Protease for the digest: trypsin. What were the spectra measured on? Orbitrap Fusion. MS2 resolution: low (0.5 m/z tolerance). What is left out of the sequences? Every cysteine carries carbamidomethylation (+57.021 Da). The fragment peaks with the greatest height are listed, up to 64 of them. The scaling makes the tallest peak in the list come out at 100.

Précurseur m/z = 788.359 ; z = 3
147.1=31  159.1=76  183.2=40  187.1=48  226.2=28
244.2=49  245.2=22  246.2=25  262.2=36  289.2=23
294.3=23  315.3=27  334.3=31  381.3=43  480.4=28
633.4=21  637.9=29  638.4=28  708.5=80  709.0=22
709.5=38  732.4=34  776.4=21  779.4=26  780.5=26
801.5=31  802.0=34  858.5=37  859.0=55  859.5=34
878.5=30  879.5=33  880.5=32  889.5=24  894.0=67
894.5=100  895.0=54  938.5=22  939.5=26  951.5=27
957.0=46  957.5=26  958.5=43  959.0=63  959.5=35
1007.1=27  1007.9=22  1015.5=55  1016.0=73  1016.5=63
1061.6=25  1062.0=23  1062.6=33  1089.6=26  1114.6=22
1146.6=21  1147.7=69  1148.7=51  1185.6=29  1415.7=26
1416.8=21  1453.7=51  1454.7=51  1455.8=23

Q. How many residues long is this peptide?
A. Residues: 20.

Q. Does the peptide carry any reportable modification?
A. Nope.

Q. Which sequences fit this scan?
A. DAFNEANWTEAYNKNDVSFK (99%)

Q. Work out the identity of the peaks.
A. y1 = 147.1 | W immonium = 159.1 | b2 = 187.1 | b5^2 or y5-18^2 = 289.2 | y2 = 294.3 | b3 = 334.3 | y3 = 381.3 | y4 = 480.4 | y12^2 = 708.5 | y13^2 = 801.5 | y14^2 = 858.5 | y15^2 = 894.0 | y8 = 951.5 | y16^2 = 958.5 | y17^2 = 1015.5 | y9 = 1114.6 | y10 = 1185.6 | y12 = 1415.7 | y12 M+1 = 1416.8

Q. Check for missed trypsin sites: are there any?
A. Count: 1. Location: after K14.

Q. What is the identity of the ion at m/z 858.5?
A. m/z 858.5 represents y14^2, namely the last 14 residues (NWTEAYNKNDVSFK), charge 2+.